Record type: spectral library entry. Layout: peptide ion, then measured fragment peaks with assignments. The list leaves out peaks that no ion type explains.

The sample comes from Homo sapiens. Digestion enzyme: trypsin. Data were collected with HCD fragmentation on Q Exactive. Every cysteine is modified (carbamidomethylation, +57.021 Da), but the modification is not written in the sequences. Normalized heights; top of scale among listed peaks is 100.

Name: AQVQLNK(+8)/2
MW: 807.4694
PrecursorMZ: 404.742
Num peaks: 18
101.071 26 imm(Q)
137.116 85 y1-H2O
155.127 41 y1
183.076 68 b2-NH3
200.103 100 b2
251.160 5 y2-H2O
252.143 21 y2-NH3
269.169 71 y2
299.171 5 b3
341.216 6 VQL internal
356.192 6 QVQ internal
382.253 53 y3
492.298 16 y4-H2O
493.287 34 y4-NH3
510.311 18 y4
609.380 60 y5
720.405 19 y6-NH3
737.434 5 y6
Chance of being right: 99%

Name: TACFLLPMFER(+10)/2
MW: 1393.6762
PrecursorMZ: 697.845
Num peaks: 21
120.081 100 imm(F)
133.043 65 imm(C(cam))
145.097 21 a2
173.091 17 b2
185.126 23 y1
199.180 13 LL-CO internal
211.143 4 LP internal
227.174 7 LL internal
232.074 4 AC internal
280.109 22 CF-CO internal
308.105 23 CF internal
314.168 4 y2
333.121 16 b3
376.167 4 PMF internal
379.141 3 ACF internal
421.187 22 CFL internal
480.185 3 b4
689.329 98 y5
802.412 46 y6
915.499 43 y7
1062.560 28 y8
Chance of being right: 99%